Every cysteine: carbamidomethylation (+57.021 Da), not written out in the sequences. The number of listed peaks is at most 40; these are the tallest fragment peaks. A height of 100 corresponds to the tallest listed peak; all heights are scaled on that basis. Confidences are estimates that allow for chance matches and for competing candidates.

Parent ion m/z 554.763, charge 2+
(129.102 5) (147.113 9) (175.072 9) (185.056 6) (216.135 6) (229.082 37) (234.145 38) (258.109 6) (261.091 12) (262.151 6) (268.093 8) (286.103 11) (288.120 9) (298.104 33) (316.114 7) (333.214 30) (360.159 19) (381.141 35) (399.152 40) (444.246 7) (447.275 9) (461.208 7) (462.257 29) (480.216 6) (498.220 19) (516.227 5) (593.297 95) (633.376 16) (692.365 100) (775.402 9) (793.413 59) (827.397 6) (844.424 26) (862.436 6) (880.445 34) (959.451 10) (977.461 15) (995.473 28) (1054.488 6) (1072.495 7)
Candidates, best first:
1. [Acetyl]-ADSTVMEVSK (very strong, 99%)
Mods: acetylation on the N-terminus
Explained intensity: 80%
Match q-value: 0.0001
Source protein: Cell division cycle and apoptosis regulator protein 1 (LOC113499337, A0A7E5W4N0)
Organism: Trichoplusia ni
Neutral mass: 1107.511 Da
Fragment matches: 129.102: y(1)-H2O | 147.113: y(1) | 216.135: y(2)-H2O | 229.082: b(2) | 234.145: y(2) | 261.091: internal-ME | 288.120: a(3) | 298.104: b(3)-H2O | 316.114: b(3) | 333.214: y(3) | 360.159: internal-VME | 399.152: b(4)-H2O | 444.246: y(4)-H2O | 461.208: internal-TVME | 462.257: y(4) | 498.220: b(5)-H2O | 516.227: b(5) | 593.297: y(5) | 692.365: y(6) | 775.402: y(7)-H2O | 793.413: y(7) | 862.436: y(8)-H2O | 880.445: y(8) | 977.461: y(9)-H2O | 995.473: y(9)

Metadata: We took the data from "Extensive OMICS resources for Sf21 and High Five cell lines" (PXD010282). Species listed for the study: Spodoptera frugiperda and Trichoplusia ni. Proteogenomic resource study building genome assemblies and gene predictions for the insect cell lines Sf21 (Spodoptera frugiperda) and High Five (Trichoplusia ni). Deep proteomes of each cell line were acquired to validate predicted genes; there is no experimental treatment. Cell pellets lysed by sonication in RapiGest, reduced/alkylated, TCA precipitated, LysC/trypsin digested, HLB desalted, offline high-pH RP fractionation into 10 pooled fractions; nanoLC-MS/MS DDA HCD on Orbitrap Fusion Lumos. Recorded for this sample: strain: High Five; material: cells; extract: tryptic peptides, high pH reversed-phase prefractionated; method: MaxQuant Andromeda peak list, HCD FTMS. Digestion protease: trypsin. Charge deconvolution was applied to those fragments whose charge was readable.